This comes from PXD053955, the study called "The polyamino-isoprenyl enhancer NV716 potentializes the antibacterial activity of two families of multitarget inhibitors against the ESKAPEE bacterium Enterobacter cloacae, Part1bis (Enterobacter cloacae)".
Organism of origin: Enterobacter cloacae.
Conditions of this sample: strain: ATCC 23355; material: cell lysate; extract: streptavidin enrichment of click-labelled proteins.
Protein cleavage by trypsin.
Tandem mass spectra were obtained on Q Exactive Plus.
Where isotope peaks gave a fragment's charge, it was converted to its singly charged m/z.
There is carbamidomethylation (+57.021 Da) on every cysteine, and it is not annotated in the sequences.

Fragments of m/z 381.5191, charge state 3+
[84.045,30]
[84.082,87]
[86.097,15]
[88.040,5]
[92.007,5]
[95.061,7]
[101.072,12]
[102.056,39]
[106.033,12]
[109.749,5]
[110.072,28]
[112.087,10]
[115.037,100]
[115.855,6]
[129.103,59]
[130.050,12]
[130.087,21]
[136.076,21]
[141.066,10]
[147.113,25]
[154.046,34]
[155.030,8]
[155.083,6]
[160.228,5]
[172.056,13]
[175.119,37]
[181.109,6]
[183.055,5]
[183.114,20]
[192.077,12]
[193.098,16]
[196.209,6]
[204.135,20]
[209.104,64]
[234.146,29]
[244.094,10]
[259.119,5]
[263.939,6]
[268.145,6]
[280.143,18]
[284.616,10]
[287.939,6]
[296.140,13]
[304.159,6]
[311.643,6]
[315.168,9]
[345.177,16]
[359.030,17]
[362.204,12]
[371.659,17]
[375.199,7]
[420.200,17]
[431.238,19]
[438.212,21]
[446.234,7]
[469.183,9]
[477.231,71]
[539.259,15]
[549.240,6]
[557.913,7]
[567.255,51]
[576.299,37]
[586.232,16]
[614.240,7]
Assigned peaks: [(147.113, "y1 +K"), (234.146, "y2 +S"), (362.204, "y3 +Q"), (477.231, "y4 +D"), (576.299, "y5 +V"), (209.104, "b2 +AH"), (280.143, "b3 +A"), (438.212, "b5 +TG"), (567.255, "b6 +E"), (129.103, "y1-H2O"), (130.087, "y1-NH3"), (345.177, "y3-NH3"), (420.200, "b5-H2O"), (549.240, "b6-H2O"), (181.109, "a2"), (539.259, "a6"), (84.045, "Imm-E-H2O"), (84.082, "Imm-K-NH3"), (88.040, "Imm-D"), (101.072, "Imm-Q"), (102.056, "Imm-E"), (110.072, "Imm-H")]
Peptide matches:
- AHATGEVDQSK [high]
Modifications: none | Chemical formula: C46H75N15O19 | Calculated monoisotopic mass: 1141.5364 Da | Error: -0.8 ppm | Explained intensity: 54% | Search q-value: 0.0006